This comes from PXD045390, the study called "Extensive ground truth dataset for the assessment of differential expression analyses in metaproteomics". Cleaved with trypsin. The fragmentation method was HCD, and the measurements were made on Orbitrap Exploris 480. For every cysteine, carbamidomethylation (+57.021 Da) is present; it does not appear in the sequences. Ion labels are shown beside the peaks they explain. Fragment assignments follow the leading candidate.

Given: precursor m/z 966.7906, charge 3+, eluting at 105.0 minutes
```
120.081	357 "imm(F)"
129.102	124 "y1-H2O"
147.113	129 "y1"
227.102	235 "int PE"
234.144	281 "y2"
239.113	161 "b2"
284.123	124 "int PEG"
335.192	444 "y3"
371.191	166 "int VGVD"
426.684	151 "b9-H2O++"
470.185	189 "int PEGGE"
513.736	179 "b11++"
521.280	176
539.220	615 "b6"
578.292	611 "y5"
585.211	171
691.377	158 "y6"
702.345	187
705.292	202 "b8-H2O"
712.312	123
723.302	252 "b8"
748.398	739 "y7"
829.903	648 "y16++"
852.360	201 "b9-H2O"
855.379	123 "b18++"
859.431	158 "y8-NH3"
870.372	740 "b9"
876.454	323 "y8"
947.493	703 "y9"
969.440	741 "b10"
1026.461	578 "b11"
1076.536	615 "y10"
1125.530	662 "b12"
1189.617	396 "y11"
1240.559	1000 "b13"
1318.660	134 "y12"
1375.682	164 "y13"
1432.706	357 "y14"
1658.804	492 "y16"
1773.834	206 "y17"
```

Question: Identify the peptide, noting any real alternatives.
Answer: THGAGDPSFVGVDPEGGELEAQGLGWTSK (0.99)

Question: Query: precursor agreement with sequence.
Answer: From the calculated m/z, 966.7895, an error of +1.1 ppm follows.

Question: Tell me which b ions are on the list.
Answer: b2, b6, b8, b9, b10, b11, b12, b13 and b18.

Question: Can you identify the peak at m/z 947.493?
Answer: m/z 947.493 is assigned as y9, that is, the last 9 residues (AQGLGWTSK), charge 1+.

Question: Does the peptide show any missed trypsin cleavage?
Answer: There are none.